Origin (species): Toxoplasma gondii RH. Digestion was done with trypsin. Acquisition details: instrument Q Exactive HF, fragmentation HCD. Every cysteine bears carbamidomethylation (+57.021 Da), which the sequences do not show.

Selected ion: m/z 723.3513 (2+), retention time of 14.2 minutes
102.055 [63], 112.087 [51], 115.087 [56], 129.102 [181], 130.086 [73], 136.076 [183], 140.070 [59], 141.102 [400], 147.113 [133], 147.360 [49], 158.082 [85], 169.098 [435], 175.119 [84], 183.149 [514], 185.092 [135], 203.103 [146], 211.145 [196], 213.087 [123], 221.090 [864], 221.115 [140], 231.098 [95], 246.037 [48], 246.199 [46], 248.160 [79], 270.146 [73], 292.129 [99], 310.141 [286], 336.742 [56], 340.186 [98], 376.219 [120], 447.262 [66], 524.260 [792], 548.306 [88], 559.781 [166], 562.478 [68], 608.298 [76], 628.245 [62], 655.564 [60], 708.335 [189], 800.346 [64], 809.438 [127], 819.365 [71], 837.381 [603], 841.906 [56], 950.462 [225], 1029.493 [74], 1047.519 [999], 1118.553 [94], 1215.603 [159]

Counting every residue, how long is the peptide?
Peptide length = 14 residues.

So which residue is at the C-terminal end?
Lysine, symbol K.

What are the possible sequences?
- ETPAPIECTAGATK (confidence 0.99)

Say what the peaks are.
a1 (102.055), y1-H2O (129.102), y1-NH3 (130.086), PA-CO internal (141.102), y1 (147.113), PA internal (169.098), PI-CO internal (183.149), a2 (203.103), PI internal (211.145), b2-H2O (213.087), b2 (231.098), y2 (248.160), TPA internal (270.146), b3-H2O (310.141), PIE internal (340.186), y4 (376.219), y5 (447.262), y10 2+ (524.260), y6 (548.306), y11 2+ (559.781), y12 2+ (608.298), y7 (708.335), y8-H2O (819.365), y8 (837.381), y9 (950.462), y10-H2O (1029.493), y10 (1047.519), y11 (1118.553), y12 (1215.603)

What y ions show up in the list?
y1, y2, y4, y5, y6, y7, y8, y9, y10, y11 and y12.

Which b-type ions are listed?
b2.